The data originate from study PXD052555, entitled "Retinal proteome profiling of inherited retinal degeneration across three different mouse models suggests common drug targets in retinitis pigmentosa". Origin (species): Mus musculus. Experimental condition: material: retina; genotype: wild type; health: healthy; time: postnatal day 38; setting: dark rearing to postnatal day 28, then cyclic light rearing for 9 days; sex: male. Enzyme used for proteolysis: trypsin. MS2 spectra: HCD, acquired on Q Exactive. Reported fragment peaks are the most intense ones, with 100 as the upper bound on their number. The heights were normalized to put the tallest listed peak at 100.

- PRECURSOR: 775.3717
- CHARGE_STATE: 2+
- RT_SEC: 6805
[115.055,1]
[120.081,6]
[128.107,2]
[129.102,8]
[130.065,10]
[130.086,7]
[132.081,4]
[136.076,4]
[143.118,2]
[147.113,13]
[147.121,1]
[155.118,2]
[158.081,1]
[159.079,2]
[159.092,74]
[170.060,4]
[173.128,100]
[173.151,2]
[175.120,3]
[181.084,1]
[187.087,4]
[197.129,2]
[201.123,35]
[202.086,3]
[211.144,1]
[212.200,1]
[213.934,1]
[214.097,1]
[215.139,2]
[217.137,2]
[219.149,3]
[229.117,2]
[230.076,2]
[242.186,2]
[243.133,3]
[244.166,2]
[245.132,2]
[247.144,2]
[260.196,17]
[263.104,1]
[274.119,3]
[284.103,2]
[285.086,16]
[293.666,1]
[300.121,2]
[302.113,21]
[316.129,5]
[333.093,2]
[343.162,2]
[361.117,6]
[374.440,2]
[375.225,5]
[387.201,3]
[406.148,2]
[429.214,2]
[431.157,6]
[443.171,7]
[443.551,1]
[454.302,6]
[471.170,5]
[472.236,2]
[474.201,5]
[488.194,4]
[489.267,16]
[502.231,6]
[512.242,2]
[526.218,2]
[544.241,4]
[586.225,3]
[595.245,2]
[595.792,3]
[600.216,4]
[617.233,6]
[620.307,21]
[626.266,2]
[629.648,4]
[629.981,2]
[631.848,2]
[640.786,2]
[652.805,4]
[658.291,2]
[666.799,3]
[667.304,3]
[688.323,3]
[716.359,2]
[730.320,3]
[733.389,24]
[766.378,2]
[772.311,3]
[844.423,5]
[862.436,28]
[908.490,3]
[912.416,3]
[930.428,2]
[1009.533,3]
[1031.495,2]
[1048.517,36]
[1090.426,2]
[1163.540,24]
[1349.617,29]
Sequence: TVWDWELMNDIK
How sure: secure, 99%
Chemical formula: C71H104N16O21S
Calculated mass: 1548.7283 Da
Precursor mass error: +0.4 ppm
Matched intensity: 77%
Bonds covered: 10 of 11
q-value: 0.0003
From protein: Endoplasmin (Hsp90b1, P08113)
Taxon: Mus musculus
Neutral mass: 1548.729 Da
Residues whose order the peaks leave open: T1-V2
Peak assignments:
mz,ion
129.102,y1-H2O
130.086,y1-NH3
147.113,y1
159.092,imm W
173.128,a2
201.123,b2
215.139,int(EL-CO)
217.137,int(LM-CO)
229.117,int(DI)
230.076,int(ND)
242.186,y2-H2O
243.133,int(EL)
245.132,int(LM)
260.196,y2
274.119,int(WD-CO)
302.113,int(WD)
316.129,int(WE)
343.162,int(NDI)
361.117,int(MND)
375.225,y3
387.201,b3
429.214,int(WEL)
431.157,int(DWE)
472.236,y4-NH3
474.201,int(LMND)
488.194,int(WDW)
489.267,y4
502.231,b4
544.241,int(DWEL)
617.233,int(WDWE)
620.307,y5
666.799,y10-NH3++
667.304,y10-NH3++ 13C
716.359,y6-NH3
733.389,y6
844.423,y7-H2O
862.436,y7
912.416,b7-H2O
930.428,b7
1031.495,y8-NH3
1048.517,y8
1163.540,y9
1349.617,y10